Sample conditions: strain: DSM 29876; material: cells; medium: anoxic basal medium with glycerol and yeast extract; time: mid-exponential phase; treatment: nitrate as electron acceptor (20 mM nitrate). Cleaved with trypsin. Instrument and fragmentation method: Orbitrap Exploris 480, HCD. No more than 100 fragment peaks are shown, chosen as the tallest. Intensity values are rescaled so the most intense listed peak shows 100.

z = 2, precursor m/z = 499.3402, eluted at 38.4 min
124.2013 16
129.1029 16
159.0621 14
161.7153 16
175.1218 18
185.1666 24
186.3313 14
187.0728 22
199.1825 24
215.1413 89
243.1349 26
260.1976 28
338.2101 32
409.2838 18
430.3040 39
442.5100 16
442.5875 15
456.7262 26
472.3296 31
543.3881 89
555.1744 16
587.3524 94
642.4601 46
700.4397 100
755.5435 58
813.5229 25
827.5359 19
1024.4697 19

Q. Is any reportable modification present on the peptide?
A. No, there is none to report.

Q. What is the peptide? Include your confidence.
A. ELLVLGILK [very strong, 99%]

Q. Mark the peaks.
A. [(129.1029, "y1-H2O"), (215.1413, "a2"), (243.1349, "b2"), (260.1976, "y2"), (338.2101, "b3-H2O"), (430.3040, "y4"), (543.3881, "y5"), (642.4601, "y6"), (755.5435, "y7")]
Probably co-isolated: ADILDLLAR (2+, m/z 500.30): b2 187.0728, y4 472.3296, y5 587.3524, y6 700.4397, y7 813.5229